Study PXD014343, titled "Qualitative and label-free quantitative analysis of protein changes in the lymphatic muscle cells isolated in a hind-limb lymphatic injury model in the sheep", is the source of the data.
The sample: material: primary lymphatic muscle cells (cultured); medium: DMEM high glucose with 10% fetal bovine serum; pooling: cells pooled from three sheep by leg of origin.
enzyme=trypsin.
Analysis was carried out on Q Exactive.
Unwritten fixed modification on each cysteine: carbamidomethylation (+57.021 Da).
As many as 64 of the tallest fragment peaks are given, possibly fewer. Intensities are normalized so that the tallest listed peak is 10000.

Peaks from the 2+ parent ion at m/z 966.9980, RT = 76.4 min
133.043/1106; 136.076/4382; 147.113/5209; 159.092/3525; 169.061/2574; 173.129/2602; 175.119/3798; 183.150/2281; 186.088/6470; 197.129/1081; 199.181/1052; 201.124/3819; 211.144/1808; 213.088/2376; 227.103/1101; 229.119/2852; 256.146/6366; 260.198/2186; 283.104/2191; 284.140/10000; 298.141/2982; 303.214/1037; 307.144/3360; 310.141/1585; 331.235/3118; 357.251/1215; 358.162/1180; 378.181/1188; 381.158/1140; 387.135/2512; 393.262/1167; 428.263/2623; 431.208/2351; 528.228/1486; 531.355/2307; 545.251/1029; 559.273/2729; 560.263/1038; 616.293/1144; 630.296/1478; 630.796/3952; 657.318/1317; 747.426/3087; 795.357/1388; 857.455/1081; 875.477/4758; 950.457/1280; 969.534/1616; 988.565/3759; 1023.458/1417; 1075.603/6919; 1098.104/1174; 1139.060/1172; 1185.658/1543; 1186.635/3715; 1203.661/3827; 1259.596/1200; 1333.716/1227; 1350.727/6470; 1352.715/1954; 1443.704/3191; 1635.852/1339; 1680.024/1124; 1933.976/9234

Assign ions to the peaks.
  147.11 y1
  260.20 y2
  331.24 y3
  531.36 y5
  747.43 y7
  875.48 y8
  988.57 y9
  1075.60 y10
  1203.66 y11
  1350.73 y12
  186.09 b2
  1185.66 y11-18
  1186.64 y11-17
  169.06 b2-17
  283.10 b3-17
  431.21 int(PWF)
  545.25 int(NPWF)
  159.09 imm(W)

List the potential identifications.
GQNPWFQSIQTDTVAIK
Assignment confidence: near certain

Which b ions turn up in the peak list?
b2.

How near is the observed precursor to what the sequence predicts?
Calculated m/z: 966.9943; error: +3.8 ppm.

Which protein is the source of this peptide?
Solute carrier family 3 member 2 (SLC3A2, A0AC11CAZ6), residues 260 to 276; number of other genes with the same peptide: 1.